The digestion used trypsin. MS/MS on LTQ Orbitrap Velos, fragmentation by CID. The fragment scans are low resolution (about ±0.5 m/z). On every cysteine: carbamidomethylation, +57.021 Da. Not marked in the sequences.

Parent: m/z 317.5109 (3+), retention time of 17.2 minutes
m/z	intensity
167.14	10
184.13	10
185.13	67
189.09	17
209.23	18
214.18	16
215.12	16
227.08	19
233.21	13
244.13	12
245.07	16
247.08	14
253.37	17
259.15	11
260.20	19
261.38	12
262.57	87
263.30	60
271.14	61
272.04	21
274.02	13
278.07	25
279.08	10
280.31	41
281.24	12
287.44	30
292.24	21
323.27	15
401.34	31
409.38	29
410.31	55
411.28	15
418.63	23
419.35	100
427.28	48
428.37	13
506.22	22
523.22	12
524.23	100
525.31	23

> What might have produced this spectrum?
LR[+10.0083]EDLER[+10.0083] (firm)

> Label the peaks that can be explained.
167.14 [y_1-H2O] | 185.13 [y_1] | 262.57 [b_4++] | 280.31 [b_2] | 419.35 [y_6++] | 427.28 [y_3] | 428.37 [y_3 13C] | 524.23 [b_4] | 525.31 [b_4 13C]

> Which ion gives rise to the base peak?
Assignment for m/z 524.23: b_4, i.e. the first 4 residues (LRED), charge 1+.

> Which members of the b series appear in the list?
b2 and b4.

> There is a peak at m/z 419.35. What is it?
Peak at m/z 419.35, assigned y_6++: the last 6 residues (REDLER), charge 2+.

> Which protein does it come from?
Small ribosomal subunit protein uS13 (RPS18, P62269), residues 107 to 113 (not unique: other genes encoding it, 1).